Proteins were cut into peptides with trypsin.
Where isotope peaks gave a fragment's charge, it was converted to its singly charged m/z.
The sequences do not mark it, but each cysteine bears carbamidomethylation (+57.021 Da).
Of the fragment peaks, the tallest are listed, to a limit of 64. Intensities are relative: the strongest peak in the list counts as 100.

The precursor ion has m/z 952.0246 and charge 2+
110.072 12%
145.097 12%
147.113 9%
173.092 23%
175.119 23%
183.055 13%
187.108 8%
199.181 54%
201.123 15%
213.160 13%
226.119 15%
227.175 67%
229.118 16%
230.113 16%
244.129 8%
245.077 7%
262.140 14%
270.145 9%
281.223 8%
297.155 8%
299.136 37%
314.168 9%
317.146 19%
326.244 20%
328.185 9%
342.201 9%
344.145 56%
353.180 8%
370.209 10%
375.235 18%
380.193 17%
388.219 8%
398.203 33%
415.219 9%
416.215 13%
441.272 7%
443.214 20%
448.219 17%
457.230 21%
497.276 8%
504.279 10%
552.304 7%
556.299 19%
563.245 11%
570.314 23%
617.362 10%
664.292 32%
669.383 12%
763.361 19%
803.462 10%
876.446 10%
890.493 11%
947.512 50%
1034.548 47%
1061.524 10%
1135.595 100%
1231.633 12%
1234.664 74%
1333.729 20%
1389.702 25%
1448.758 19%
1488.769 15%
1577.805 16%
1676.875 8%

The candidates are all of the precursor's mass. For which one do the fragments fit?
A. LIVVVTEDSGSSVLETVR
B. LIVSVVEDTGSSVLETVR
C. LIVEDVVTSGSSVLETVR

Answer: C

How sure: 99%
Peak identities:
- 175.12: y1
- 187.11: internal-SV
- 199.18: a2
- 201.12: internal-VT
- 213.16: internal-IV
- 227.18: b2
- 229.12: internal-VE
- 245.08: internal-ED
- 314.17: internal-DVV
- 326.24: b3
- 342.20: internal-IVE
- 344.15: internal-VED
- 375.24: y3
- 415.22: internal-DVVT
- 443.21: internal-VEDV
- 457.23: internal-IVED
- 504.28: y4
- 552.30: b5-H2O
- 570.31: b5
- 617.36: y5
- 669.38: b6
- 803.46: y7
- 890.49: y8
- 947.51: y9
- 1034.55: y10
- 1135.60: y11
- 1234.66: y12
- 1333.73: y13
- 1448.76: y14
- 1577.81: y15
- 1676.88: y16